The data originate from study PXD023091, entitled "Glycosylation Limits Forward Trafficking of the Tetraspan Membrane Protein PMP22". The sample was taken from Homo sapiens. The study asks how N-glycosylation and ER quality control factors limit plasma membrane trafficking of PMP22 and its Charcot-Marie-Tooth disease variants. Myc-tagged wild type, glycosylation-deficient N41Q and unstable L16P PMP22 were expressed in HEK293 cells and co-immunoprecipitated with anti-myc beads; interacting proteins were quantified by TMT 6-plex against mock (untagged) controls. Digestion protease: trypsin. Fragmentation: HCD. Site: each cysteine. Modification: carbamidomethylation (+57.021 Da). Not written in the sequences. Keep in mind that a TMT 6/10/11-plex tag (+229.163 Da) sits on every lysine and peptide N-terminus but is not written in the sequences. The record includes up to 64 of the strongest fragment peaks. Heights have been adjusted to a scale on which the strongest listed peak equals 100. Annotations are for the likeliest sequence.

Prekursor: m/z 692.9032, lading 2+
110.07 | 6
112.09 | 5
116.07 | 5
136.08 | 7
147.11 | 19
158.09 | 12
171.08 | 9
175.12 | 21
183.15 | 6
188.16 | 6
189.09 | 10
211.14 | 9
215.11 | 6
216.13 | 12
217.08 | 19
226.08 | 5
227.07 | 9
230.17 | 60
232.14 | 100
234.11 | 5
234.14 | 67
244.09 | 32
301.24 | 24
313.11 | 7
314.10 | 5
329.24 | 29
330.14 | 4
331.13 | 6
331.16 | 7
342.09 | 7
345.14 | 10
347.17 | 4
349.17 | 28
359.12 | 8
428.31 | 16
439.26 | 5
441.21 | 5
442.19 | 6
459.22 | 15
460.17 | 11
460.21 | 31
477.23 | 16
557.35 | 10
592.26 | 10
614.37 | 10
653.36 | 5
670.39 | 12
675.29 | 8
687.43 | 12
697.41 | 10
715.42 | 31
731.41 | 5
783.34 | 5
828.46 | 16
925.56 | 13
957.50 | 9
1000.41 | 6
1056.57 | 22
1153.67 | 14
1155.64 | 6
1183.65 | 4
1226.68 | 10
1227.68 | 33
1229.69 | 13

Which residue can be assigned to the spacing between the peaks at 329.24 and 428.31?
For a gap of 99.07, the match is valine (V), with residue mass 99.07.

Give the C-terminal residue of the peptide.
R, that is, arginine.

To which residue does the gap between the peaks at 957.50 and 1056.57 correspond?
Gap 99.07: valine (V), residue mass 99.07.

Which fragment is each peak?
175.12 y(1), 232.14 y(2), 347.17 y(3), 670.39 y(6), 828.46 y(8), 957.50 y(9), 1056.57 y(10), 329.24 b(1), 428.31 b(2), 557.35 b(3), 614.37 b(4), 715.42 b(5), 925.56 b(7), 1153.67 b(9), 158.09 y(1)-NH3, 215.11 y(2)-NH3, 330.14 y(3)-NH3, 653.36 y(6)-NH3, 697.41 b(5)-H2O, 301.24 a(1), 687.43 a(5), 439.26 PLID internal, 112.09 imm. R-NH3, 230.17 tag ion

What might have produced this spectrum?
VVEGTPLIDGR (confidence 0.99)

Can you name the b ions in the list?
b1, b2, b3, b4, b5, b7 and b9.

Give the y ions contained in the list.
y1, y2, y3, y6, y8, y9 and y10.

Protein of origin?
Delta(14)-sterol reductase LBR (LBR, Q14739), residues 280 to 290.